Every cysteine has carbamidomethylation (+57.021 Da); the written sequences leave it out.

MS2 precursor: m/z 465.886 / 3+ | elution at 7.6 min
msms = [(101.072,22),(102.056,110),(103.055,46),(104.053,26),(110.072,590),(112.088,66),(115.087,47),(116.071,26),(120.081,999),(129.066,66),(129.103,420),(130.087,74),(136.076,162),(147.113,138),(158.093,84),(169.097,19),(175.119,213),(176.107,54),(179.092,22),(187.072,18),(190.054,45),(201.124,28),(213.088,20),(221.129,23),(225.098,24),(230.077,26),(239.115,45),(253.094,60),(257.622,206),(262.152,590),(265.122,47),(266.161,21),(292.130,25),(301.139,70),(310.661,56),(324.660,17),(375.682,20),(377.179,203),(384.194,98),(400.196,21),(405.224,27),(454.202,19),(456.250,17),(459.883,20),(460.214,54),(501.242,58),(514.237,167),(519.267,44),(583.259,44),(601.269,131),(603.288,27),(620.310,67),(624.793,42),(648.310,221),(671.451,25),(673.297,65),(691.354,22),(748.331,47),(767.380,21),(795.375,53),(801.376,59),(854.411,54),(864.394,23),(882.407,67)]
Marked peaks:
  120.081 imm(F)
  110.072 imm(H)
  262.152 y2
  648.310 b5
  175.119 y1
  257.622 y4^2
  377.179 y3
  514.237 y4
  601.269 y5
  102.056 imm(E)
  158.093 y1-17
  301.139 y5^2
  882.407 b7
  112.088 imm(R-17)
  253.094 internal HD
  501.242 internal TRNE
  460.214 precursor-17^3
  854.411 a7
  795.375 b6
  748.331 y6
  583.259 y5-18
  519.267 b4
  624.793 y10^2
  405.224 b3
  292.130 y5-18^2
  225.098 internal SH
  221.129 a2
  864.394 b7-18
  400.196 internal RNE
  767.380 a6
  459.883 precursor-18^3
  324.660 b5^2
Candidate peptides:
1. FTRNEFSHDSR (0.99)
Mods: none
Chemical formula: C59H86N20O20
Calculated mass: 1394.6327 Da
Bond coverage: 9 of 10
Source protein: Ras-related protein Rab-25 (Rab25, Q9WTL2)
Order not shown by the fragments: T2-R3

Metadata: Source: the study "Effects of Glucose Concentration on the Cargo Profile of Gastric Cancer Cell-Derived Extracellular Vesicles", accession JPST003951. The sample is from Mus musculus. EVs isolated from conditioned media of GAN-KP cells; proteins analysed by LC-MS/MS on a Q Exactive and searched against SwissProt Mus musculus. Sample conditions: strain: GAN-KP gastric cancer cells; material: extracellular vesicles from conditioned medium. Protease: trypsin. The instrument used was Q Exactive.